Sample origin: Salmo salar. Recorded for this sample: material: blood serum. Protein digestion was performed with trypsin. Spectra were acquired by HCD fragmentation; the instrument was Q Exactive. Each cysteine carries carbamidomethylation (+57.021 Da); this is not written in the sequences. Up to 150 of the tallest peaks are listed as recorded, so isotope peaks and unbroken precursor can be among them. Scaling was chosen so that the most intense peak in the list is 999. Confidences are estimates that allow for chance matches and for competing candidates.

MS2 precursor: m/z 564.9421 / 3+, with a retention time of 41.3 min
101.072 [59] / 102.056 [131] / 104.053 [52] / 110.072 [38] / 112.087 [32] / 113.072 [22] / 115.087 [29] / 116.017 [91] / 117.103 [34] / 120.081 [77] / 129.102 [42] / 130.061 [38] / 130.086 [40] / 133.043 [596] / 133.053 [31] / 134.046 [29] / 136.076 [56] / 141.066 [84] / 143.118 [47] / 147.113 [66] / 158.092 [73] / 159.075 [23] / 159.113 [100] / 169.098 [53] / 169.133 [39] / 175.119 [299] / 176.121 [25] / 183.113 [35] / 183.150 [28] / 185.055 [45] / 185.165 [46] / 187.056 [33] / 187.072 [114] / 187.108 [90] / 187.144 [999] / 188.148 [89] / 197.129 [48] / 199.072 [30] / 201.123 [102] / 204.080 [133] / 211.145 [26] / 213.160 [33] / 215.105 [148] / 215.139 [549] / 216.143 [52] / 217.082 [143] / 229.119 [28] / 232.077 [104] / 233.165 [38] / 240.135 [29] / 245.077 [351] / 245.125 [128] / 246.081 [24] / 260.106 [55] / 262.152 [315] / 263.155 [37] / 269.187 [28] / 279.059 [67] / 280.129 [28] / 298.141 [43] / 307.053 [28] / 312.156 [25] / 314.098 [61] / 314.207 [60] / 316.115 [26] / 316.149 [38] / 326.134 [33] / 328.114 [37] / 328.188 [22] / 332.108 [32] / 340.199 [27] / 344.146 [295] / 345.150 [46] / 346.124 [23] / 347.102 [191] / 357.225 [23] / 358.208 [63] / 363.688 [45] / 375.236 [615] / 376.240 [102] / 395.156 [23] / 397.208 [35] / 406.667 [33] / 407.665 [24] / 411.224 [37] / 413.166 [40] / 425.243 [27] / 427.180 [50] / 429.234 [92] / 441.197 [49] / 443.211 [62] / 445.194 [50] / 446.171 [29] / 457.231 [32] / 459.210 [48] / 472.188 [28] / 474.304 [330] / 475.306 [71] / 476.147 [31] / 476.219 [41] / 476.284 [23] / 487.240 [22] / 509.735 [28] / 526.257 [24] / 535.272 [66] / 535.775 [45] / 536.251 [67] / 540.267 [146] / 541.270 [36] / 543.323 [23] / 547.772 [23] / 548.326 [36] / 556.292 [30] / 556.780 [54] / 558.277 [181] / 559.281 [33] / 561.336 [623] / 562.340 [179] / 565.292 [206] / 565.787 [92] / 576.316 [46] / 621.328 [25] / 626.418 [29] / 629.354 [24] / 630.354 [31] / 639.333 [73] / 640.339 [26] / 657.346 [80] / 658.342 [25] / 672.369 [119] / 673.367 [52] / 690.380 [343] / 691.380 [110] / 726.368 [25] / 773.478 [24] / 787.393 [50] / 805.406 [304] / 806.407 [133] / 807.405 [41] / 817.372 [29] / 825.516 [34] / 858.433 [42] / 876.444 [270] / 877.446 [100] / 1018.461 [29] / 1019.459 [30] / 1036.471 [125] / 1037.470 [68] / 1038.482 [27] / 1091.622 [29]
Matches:
- TLVDEVCADESVLSR: 0.99
Precursor neutral mass: 1691.804 Da
Fragment annotation: a2 = 187.14, y5 = 561.34, y3 = 375.24, imm. C(cam) = 133.04, b2 = 215.14, internal-DE = 245.08, y6 = 690.38, y4 = 474.30, y2 = 262.15, y7 = 805.41, y1 = 175.12, internal-VDE = 344.15, y8 = 876.44, internal-CAD = 347.10, b5 = 558.28, y5 M+1 = 562.34, internal-VD = 215.11, b5-H2O = 540.27, internal-ES = 217.08, y7 M+1 = 806.41, internal-CA-CO = 204.08, imm. E = 102.06, y2-NH3 = 245.13, y9 = 1036.47, y6-H2O = 672.37, internal-AD = 187.07, y6 M+1 = 691.38, internal-CA = 232.08, internal-LS = 201.12, y3 M+1 = 376.24, internal-SV-CO = 159.11, y8 M+1 = 877.45, b4 = 429.23, internal-SV = 187.11, a2 M+1 = 188.15, b6 = 657.35, b6-H2O = 639.33, y1-NH3 = 158.09, y4 M+1 = 475.31, y9 M+1 = 1037.47, y3-NH3 = 358.21, internal-VDEV = 443.21, internal-DES-H2O = 314.10, b3 = 314.21, internal-VC = 260.11, internal-SV-H2O = 169.10, b2 M+1 = 216.14, y6-H2O M+1 = 673.37, y7-H2O = 787.39, b2-H2O = 197.13, internal-VDE M+1 = 345.15, internal-LV-CO = 185.17, internal-ESV-H2O = 298.14, y8-H2O = 858.43, y7 M+2 = 807.41, internal-ESV = 316.15, b4-H2O = 411.22, y2 M+1 = 263.16, b5-H2O M+1 = 541.27, internal-LS-H2O = 183.11, b5 M+1 = 559.28, internal-LV = 213.16, internal-VDE-H2O = 326.13, imm. R-NH3 = 112.09, internal-DES = 332.11, internal-LVDE = 457.23, internal-CADE = 476.15, internal-ES-H2O = 199.07, y9-H2O M+1 = 1019.46, imm. C(cam) M+1 = 134.05, b7 = 817.37, internal-VCAD = 446.17, y9-H2O = 1018.46, internal-EV = 229.12, y9-H2O 2+ = 509.74, y9 M+2 = 1038.48, internal-ADE = 316.12, b6-H2O M+1 = 640.34, y1 M+1 = 176.12, a6 = 629.35, internal-DE M+1 = 246.08, y5-H2O = 543.32, internal-AD-CO = 159.08, y3-H2O = 357.23, internal-LVD = 328.19